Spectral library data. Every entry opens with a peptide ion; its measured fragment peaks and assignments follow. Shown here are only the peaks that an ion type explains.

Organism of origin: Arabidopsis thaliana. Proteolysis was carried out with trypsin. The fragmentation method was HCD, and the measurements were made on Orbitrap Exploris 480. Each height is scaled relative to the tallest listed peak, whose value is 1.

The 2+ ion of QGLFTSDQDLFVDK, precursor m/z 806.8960
• mz:129.102 int:1.00 = y1-H2O
• mz:120.081 int:0.50 = imm. F
• mz:299.171 int:0.21 = b3
• mz:147.113 int:0.16 = y1
• mz:186.087 int:0.15 = b2
• mz:1066.499 int:0.10 = y9
• mz:1167.566 int:0.10 = y10
• mz:262.141 int:0.10 = y2
• mz:1314.613 int:0.10 = y11
• mz:508.276 int:0.09 = y4
• mz:130.086 int:0.08 = y1-NH3
• mz:797.894 int:0.08 = p-H2O^2
• mz:361.207 int:0.07 = y3
• mz:282.143 int:0.06 = b3-NH3
• mz:621.361 int:0.05 = y5
• mz:979.473 int:0.05 = y8
• mz:864.448 int:0.04 = y7
• mz:168.077 int:0.04 = b2-H2O
Certainty: 99%